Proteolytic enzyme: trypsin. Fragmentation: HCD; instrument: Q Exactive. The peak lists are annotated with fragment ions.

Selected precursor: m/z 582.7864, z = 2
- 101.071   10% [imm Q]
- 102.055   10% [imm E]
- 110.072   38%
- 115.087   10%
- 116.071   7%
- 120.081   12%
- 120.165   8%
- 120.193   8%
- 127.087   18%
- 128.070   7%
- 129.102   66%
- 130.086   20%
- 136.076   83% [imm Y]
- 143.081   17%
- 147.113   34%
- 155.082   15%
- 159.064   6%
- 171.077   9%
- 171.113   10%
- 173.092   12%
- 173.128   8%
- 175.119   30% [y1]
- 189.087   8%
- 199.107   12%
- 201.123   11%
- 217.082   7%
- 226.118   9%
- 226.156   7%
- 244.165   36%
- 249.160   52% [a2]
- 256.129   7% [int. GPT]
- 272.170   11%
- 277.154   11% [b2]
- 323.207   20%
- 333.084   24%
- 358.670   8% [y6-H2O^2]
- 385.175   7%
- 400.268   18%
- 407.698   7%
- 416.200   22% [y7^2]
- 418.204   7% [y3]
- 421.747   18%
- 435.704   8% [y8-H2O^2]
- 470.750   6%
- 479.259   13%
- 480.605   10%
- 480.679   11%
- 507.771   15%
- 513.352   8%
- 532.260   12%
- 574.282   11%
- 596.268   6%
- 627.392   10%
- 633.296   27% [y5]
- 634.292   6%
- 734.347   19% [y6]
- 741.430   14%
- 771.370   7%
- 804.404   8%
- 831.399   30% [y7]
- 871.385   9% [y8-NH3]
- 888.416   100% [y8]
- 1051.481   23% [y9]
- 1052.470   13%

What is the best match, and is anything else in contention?
IYGPTSQNER, very high

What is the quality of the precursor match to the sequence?
Referenced to the computed m/z of 582.7858, the error is +1.0 ppm.

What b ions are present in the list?
b2.

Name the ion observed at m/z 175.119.
At m/z 175.119: y1, corresponding to the last residue (R), charge 1+.

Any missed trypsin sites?
No.